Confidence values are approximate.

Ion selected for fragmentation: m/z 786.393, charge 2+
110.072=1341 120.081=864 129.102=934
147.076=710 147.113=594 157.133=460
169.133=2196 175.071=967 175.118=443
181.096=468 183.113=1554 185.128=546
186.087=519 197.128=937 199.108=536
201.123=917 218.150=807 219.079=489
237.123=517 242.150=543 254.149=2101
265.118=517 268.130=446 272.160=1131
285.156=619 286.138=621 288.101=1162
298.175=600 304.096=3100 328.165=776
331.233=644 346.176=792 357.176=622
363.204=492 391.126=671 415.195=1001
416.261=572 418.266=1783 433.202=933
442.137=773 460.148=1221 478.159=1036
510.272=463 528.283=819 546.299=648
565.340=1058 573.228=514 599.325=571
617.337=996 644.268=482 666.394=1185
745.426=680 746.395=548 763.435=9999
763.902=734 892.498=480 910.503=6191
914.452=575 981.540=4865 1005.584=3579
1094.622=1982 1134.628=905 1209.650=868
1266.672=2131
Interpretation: SSMGDLAFPTFSLAK
Posterior probability: 0.99
Alternative assignments: none in contention
Intensity explained: 63%; Cleavages seen: 11 of 14; From protein: Arginine--tRNA ligase (argS, Q8DRW2); Precursor neutral mass: 1570.771 Da; Stretches of unproven order: P9-F11
Peak identities: {"y7": 763.435, "y8": 910.503, "y9": 981.540, "int. MGD": 304.096, "y12": 1266.672, "y10": 1094.622, "y4": 418.266, "b5-H2O": 460.148, "b3-H2O": 288.101, "b5": 478.159, "b2": 175.071, "y1-H2O": 129.102, "y2-NH3": 201.123, "y11": 1209.650, "immonium F": 120.081, "y2": 218.150, "int. FPT": 346.176, "int. FPT-H2O": 328.165, "a2": 147.076, "y7-H2O": 745.426, "int. SMGD": 391.126, "y3": 331.233, "int. GDLA": 357.176, "int. GDL": 286.138, "y1": 147.113, "int. LA": 185.128, "int. PT": 199.108, "b6-H2O": 573.228, "int. SM": 219.079, "b7-H2O": 644.268, "y8-H2O": 892.498, "int. PT-H2O": 181.096, "int. LA-CO": 157.133}
Likely interfering peptide: LSALQGVPVTYVFTHDSIAVGEDGPTHEPIEHLAGLR, charge 5, m/z 786.01; its peaks: y1 175.118, b3 272.160, y4 416.261, y9 1005.584, y10 1134.628

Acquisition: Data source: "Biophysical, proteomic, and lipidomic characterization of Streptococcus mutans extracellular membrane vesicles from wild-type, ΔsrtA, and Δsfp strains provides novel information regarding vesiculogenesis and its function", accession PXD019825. The material is from Streptococcus mutans serotype C. Sample conditions: material: cytoplasmic membrane; medium: Terleckyj defined medium; genotype: wild type. Cleaved with trypsin. Spectra were acquired on Q Exactive HF.